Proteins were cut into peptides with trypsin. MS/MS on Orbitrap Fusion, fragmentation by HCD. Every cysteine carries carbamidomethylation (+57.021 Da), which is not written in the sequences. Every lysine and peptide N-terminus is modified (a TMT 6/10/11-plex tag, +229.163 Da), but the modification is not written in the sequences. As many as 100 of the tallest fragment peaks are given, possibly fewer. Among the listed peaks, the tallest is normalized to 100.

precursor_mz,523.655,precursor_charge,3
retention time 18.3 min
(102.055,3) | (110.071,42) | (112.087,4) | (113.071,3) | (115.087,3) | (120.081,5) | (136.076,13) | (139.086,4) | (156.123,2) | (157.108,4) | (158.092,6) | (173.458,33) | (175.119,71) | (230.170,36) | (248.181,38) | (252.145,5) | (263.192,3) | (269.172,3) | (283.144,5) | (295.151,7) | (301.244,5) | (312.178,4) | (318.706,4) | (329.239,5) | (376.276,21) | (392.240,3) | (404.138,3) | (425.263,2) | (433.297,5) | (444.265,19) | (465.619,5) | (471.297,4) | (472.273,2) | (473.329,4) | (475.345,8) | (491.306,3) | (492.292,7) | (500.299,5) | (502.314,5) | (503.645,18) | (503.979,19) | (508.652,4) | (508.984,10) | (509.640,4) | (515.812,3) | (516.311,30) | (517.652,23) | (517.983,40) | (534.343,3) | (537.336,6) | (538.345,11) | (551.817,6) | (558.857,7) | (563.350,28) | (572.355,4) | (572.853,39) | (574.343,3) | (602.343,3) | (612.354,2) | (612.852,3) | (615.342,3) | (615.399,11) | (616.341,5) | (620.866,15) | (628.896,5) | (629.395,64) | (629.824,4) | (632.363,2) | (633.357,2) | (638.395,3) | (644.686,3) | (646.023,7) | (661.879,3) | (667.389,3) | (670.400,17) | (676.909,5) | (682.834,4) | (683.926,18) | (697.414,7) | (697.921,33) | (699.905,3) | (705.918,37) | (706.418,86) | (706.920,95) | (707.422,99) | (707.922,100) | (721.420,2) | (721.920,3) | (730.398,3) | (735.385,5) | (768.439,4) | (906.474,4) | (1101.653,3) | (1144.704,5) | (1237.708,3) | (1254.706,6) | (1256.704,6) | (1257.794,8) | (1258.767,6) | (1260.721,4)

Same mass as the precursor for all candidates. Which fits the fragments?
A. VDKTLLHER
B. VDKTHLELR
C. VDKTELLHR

Candidate C, VDKTELLHR.

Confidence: 0.99
Assigned peaks: 102.055 Imm-E; 110.071 Imm-H; 112.087 Imm-R-NH3; 157.108 y1-H2O; 158.092 y1-NH3; 175.119 y1; 230.170 tag ion; 295.151 y2-NH3; 301.244 a1; 312.178 y2; 329.239 b1; 425.263 y3; 444.265 b2; 516.311 b5++; 517.652 parent-H2O+++; 517.983 parent-NH3+++; 538.345 y4; 563.350 y7++; 572.853 b6++; 574.343 internal DKT; 612.354 y8-NH3++; 612.852 y8-NH3++ M+1; 620.866 y8++; 629.395 b7++; 667.389 y5; 697.921 b8++; 768.439 y6; 1144.704 b6; 1257.794 b7